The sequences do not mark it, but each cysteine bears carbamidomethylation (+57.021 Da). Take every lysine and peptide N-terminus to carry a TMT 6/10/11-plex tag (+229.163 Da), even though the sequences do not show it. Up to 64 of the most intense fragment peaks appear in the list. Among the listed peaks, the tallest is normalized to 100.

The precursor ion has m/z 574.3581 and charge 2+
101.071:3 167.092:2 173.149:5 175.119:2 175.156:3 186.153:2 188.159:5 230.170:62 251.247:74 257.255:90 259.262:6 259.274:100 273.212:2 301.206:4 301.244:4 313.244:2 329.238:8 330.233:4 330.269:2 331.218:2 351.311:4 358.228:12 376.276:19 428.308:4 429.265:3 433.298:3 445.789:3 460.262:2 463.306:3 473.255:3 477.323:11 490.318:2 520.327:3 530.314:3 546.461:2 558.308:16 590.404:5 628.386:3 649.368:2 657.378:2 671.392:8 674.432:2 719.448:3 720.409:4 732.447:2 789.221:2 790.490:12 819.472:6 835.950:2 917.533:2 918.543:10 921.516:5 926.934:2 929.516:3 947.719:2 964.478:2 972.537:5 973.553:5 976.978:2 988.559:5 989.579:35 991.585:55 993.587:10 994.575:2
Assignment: VVAESGK
Certainty: highly likely, 90%
Close rivals: none in contention
Calculated mass: 1146.7014 Da; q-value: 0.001; From protein: Neuronal cell adhesion molecule (MGAL_10B030558, A0A8B6CI58); Residues: 1116-1122; Taxon: Mytilus galloprovincialis; Residues the ladder does not order: none
Interpreted peaks:
101.071 3 unassigned
167.092 2 unassigned
173.149 5 unassigned
175.119 2 unassigned
175.156 3 unassigned
186.153 2 unassigned
188.159 5 unassigned
230.170 62 intact tag
251.247 74 unassigned
257.255 90 unassigned
259.262 6 unassigned
259.274 100 unassigned
273.212 2 unassigned
301.206 4 unassigned
301.244 4 a(1)
313.244 2 unassigned
329.238 8 b(1)
330.233 4 unassigned
330.269 2 unassigned
331.218 2 unassigned
351.311 4 unassigned
358.228 12 unassigned
376.276 19 y(1)
428.308 4 b(2)
429.265 3 unassigned
433.298 3 y(2)
445.789 3 unassigned
460.262 2 unassigned
463.306 3 unassigned
473.255 3 unassigned
477.323 11 unassigned
490.318 2 unassigned
520.327 3 y(3)
530.314 3 unassigned
546.461 2 unassigned
558.308 16 unassigned
590.404 5 unassigned
628.386 3 b(4)
649.368 2 y(4)
657.378 2 unassigned
671.392 8 unassigned
674.432 2 unassigned
719.448 3 unassigned
720.409 4 y(5)
732.447 2 unassigned
789.221 2 unassigned
790.490 12 unassigned
819.472 6 y(6)
835.950 2 unassigned
917.533 2 unassigned
918.543 10 unassigned
921.516 5 unassigned
926.934 2 unassigned
929.516 3 unassigned
947.719 2 unassigned
964.478 2 unassigned
972.537 5 unassigned
973.553 5 unassigned
976.978 2 unassigned
988.559 5 unassigned
989.579 35 unassigned
991.585 55 unassigned
993.587 10 unassigned
994.575 2 unassigned

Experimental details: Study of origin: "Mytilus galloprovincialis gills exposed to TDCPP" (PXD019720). This one is from Mytilus galloprovincialis. Sample details: run type: fraction series; material: gills; mixed conditions: control, solvent control (acetone) and TDCPP 10 µg/L at 7 and 28 days; extract: high pH reversed-phase peptide fraction; fraction: fraction 4. Proteolysis: trypsin. The experiment used LTQ Orbitrap Elite as its mass spectrometer.